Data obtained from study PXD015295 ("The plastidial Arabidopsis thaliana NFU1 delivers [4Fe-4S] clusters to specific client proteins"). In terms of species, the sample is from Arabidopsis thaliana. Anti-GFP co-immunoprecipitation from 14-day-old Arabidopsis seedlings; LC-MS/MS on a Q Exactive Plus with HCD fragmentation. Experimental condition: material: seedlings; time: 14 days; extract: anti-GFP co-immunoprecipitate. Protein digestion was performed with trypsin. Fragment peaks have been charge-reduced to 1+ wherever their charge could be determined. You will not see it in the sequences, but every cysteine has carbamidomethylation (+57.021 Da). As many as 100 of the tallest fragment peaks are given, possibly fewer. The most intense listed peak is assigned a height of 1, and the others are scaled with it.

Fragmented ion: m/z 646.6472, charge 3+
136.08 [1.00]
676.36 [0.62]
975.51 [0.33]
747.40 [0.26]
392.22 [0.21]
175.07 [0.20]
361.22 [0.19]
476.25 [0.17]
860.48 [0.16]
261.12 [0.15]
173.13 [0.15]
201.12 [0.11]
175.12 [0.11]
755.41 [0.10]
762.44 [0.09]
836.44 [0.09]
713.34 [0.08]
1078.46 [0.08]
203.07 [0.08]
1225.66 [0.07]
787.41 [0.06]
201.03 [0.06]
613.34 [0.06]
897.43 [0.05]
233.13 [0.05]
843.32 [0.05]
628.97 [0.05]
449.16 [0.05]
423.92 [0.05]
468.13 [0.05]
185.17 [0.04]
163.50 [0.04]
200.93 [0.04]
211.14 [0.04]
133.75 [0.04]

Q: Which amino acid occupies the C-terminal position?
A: Residue: arginine (R).

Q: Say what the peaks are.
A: y1 (175.12), y3 (361.22), y4 (476.25), y6 (676.36), y7 (747.40), y8 (860.48), y9 (975.51), y11 (1225.66), y11²⁺ (613.34), b2 (203.07), b9 (1078.46), b4-H2O (449.16), a2 (175.07), int. TV-CO (173.13), int. TV (201.12), Imm-Y (136.08)

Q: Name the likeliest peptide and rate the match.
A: DSYTVM(+15.99)HLDLASLDSVR
Probability correct: 99%

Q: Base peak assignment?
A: The signal at m/z 136.08 corresponds to Imm-Y, namely the immonium ion of tyrosine.

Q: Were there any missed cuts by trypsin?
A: Zero.